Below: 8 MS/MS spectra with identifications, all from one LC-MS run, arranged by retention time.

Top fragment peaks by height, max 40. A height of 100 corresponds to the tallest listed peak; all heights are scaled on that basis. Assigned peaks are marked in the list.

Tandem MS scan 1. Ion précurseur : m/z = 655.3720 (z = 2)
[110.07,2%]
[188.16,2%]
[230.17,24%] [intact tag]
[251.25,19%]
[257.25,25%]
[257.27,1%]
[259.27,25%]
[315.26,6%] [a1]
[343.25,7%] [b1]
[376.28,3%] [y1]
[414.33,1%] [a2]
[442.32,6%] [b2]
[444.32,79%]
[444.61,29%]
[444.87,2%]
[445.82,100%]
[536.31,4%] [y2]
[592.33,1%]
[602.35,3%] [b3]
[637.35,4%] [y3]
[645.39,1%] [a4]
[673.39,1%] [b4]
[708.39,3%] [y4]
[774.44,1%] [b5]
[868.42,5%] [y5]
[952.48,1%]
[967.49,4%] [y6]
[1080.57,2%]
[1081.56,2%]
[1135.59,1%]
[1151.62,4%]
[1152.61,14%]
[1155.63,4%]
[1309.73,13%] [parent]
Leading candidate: [TMT6plex]-LVC[Carbamidomethyl]ATC[Carbamidomethyl]K[TMT6plex]
Est. probability: 90%

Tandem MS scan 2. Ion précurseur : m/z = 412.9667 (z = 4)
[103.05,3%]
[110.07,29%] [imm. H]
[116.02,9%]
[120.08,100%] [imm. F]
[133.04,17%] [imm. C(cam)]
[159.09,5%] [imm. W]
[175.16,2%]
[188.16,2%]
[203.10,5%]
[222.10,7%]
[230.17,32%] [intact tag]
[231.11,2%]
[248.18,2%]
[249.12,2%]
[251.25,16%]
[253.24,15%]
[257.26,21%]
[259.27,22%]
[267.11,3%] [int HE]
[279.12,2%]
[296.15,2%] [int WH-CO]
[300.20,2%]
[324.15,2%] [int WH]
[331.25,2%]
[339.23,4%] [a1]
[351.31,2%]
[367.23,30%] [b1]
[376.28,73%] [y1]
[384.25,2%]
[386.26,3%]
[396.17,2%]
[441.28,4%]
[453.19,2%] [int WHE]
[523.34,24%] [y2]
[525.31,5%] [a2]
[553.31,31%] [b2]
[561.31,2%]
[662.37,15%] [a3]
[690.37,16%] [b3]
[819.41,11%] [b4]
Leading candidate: [TMT6plex]-HWHEFC[Carbamidomethyl]FK[TMT6plex]
Est. probability: 99%

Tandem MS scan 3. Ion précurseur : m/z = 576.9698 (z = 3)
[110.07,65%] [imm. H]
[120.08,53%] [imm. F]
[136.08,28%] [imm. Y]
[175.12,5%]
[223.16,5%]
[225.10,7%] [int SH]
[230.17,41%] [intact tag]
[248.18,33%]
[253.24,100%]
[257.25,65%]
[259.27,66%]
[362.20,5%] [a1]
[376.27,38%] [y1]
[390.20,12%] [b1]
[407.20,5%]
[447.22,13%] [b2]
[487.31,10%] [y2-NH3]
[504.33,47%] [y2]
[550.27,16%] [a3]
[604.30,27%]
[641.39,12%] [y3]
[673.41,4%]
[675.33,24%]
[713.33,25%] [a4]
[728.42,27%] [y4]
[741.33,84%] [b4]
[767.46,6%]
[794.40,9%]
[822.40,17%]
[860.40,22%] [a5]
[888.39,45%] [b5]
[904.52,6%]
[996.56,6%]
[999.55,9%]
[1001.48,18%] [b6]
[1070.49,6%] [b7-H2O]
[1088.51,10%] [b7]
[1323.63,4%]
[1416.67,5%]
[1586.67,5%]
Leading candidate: [TMT6plex]-C[Carbamidomethyl]GMYFISHQK[TMT6plex]
Est. probability: 99%

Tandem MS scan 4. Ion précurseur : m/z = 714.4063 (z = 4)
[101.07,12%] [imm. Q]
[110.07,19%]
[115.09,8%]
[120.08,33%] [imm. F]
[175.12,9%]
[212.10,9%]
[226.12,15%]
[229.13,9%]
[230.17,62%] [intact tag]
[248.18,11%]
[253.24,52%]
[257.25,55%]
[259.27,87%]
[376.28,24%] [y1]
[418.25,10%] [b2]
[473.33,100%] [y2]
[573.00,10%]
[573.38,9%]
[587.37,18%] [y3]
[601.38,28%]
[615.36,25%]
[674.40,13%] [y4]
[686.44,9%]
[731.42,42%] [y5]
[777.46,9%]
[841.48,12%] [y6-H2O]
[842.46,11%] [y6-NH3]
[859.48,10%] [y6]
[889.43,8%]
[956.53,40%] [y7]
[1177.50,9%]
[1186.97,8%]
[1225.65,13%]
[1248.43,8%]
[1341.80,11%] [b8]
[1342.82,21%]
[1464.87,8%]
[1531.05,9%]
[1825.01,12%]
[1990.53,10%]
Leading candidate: [TMT6plex]-STPIK[TMT6plex]IENPNQFAPQGSNPK[TMT6plex]
Est. probability: 90%

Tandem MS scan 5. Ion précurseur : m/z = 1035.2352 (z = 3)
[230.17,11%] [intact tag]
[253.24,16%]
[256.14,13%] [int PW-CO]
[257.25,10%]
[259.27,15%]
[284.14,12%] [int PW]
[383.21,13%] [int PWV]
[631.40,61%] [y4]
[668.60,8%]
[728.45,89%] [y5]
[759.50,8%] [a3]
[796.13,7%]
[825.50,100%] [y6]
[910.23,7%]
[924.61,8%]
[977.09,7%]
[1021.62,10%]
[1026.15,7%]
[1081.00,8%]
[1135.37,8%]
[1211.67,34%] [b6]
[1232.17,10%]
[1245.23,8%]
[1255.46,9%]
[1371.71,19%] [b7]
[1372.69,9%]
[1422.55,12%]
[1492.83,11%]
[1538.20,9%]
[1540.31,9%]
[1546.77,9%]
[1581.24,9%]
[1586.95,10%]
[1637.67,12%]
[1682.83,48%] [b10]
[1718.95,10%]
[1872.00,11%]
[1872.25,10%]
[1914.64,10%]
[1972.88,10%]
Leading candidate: [TMT6plex]-AK[TMT6plex]ENFYC[Carbamidomethyl]PVDTPWVLPPPGTK[TMT6plex]
Est. probability: 90%

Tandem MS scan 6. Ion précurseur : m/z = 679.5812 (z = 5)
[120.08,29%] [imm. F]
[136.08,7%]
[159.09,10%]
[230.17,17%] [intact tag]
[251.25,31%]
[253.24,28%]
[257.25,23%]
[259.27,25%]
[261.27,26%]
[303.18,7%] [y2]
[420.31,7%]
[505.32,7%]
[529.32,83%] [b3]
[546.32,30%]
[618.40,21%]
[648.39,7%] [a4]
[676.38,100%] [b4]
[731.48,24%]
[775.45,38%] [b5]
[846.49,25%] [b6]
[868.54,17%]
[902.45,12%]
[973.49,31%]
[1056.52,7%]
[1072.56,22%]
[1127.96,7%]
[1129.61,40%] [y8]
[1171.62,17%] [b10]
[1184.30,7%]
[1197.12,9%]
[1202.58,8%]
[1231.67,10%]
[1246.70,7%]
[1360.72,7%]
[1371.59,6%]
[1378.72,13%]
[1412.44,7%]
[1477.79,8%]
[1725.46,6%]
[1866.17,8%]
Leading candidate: [TMT6plex]-ALDFVAPGNGK[TMT6plex]FELVFTPEGGK[TMT6plex]EQR
Est. probability: 90%

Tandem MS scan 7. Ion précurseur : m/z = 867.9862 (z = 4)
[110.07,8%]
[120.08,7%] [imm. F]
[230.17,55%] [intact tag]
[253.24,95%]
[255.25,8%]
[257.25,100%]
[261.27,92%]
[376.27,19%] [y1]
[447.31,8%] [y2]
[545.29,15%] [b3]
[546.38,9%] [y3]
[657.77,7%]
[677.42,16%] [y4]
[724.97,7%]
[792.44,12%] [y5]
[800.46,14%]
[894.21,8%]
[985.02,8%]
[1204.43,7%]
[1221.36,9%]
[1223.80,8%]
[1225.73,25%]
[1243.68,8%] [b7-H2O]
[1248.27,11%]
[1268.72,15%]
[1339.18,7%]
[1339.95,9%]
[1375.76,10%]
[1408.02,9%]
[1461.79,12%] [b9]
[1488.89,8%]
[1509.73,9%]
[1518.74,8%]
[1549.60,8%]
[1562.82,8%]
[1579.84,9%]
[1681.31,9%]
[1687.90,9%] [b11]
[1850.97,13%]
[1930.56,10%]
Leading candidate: [TMT6plex]-NSNPK[TMT6plex]DFLSPEALGDLYK[TMT6plex]DMVAK[TMT6plex]
Est. probability: 90%

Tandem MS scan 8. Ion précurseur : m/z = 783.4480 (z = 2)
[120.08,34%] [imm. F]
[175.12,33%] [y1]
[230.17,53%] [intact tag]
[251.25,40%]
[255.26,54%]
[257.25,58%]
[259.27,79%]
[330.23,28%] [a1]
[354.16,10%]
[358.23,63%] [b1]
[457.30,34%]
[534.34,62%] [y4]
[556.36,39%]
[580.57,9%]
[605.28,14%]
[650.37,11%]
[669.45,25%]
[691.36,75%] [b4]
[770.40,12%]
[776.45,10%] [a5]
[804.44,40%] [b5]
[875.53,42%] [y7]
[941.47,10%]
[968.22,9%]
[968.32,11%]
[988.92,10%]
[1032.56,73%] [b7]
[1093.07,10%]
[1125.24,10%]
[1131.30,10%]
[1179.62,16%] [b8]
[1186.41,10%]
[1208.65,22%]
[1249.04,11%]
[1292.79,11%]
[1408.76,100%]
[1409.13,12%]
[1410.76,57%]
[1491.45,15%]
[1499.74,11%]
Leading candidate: [TMT6plex]-QFADILDFVLR
Est. probability: 99%

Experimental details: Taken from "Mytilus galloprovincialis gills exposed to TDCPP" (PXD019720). The specimen is from Mytilus galloprovincialis. Mediterranean mussels were exposed for 7 and 28 days to seawater (control), an acetone solvent control, or 10 µg/L of the flame retardant TDCPP, and their gill proteomes were compared. Gill protein pools from the six treatments were labelled with TMT 6-plex, with one pool per treatment in each of three multiplexed experiments. Each experiment was split into eight high-pH reversed-phase fractions. The sample: run type: fraction series; material: gills; mixed conditions: control, solvent control (acetone) and TDCPP 10 µg/L at 7 and 28 days; extract: high pH reversed-phase peptide fraction; fraction: fraction 7. Proteins were cut into peptides with trypsin. These spectra were measured on LTQ Orbitrap Elite.